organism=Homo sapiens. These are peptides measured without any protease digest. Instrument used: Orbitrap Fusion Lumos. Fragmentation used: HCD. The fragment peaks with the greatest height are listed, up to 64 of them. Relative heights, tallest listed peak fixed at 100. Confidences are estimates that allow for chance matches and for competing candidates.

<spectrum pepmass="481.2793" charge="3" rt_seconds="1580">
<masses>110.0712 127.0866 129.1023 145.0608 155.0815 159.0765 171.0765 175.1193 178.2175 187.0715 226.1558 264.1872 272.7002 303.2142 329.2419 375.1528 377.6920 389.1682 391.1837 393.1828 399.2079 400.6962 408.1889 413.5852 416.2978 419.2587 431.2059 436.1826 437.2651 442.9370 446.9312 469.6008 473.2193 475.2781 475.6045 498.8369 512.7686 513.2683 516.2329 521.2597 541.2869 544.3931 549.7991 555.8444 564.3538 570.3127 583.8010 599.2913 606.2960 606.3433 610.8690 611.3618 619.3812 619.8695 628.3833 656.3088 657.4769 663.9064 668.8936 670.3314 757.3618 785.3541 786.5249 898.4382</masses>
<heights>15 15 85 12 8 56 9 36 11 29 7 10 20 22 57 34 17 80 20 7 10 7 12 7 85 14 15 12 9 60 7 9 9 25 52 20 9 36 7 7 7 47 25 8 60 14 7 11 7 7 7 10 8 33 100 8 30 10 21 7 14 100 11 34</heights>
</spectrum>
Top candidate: DAQNRAEIKLKR
Certainty: 0.99
Runners-up: none in contention
Formula: C60H108N22O19
Calculated mass: 1440.8161 Da
Precursor error: -0.0 ppm
Backbone bonds with an ion: 9 of 11
Protein: KH domain-containing RNA-binding protein QKI (QKI, Q96PU8)
Location: 159-170
Protein's organism: Homo sapiens
Precursor neutral mass: 1440.816 Da
Order not fixed by the main ion series: N4-A6
Assigned peaks:
159.08  a2
175.12  y1
187.07  b2
264.19  y4-NH3^2+
272.70  y4^2+
303.21  y2
329.24  y5^2+
393.18  b7^2+
399.21  int QNR
416.30  y3
419.26  y10^3+
442.94  y11^3+
475.28  parent-H2O^3+
475.60  parent-NH3^3+
544.39  y4
555.84  y9-NH3^2+
564.35  y9^2+
570.31  b10^2+
619.38  y10-H2O^2+
619.87  y10-NH3^2+
628.38  y10^2+
656.31  b6
657.48  y5
663.91  y11^2+
757.36  a7
785.35  b7
786.52  y6
898.44  b8